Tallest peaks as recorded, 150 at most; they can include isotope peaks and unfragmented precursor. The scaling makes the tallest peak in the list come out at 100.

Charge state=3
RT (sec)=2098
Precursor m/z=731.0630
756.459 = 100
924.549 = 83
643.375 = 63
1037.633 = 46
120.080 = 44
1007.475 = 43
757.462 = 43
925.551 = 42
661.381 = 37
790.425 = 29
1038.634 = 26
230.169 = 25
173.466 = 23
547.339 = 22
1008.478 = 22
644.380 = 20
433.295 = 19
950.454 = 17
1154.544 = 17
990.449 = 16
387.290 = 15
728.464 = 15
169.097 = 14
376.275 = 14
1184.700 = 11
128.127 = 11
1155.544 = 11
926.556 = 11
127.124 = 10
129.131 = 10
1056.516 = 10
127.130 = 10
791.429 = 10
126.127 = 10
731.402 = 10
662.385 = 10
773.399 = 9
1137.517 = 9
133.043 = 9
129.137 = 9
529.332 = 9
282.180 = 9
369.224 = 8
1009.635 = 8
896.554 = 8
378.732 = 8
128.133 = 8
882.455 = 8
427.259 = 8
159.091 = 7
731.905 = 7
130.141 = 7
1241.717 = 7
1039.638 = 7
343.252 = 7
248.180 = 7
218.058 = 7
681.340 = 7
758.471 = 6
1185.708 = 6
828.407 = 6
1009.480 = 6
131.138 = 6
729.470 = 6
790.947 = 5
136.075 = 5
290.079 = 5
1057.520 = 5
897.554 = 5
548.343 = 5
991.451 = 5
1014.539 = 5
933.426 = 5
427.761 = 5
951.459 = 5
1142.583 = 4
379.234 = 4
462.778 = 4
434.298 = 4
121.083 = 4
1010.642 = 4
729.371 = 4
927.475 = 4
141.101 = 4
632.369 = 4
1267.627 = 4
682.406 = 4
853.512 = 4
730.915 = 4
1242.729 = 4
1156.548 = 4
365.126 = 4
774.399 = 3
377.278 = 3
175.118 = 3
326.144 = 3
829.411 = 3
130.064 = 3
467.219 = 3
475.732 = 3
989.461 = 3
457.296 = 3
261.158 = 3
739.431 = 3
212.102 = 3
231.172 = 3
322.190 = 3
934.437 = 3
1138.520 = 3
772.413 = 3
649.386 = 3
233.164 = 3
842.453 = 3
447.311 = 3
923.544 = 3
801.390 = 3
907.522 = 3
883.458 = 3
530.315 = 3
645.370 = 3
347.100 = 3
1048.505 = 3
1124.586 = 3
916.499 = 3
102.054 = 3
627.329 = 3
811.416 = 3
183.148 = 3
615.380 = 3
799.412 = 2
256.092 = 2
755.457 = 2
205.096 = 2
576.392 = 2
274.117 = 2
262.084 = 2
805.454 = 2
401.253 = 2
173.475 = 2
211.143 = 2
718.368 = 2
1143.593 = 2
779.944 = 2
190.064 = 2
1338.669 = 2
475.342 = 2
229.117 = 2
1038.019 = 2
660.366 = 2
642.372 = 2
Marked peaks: no ion series assigned
Peptide: no confident match
Observed mass: 2190.167 Da

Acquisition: The biological source of the sample is Thermochaetoides thermophila. Sample conditions: strain: CGMCC 3.17990; material: mycelium; medium: CCM medium; time: 3 days growth; temperature: 30, 50 and 55 °C mixed in one TMT set; fraction: 11. Enzyme used for proteolysis: trypsin. Mass spectrometer Q Exactive Plus, fragmentation HCD.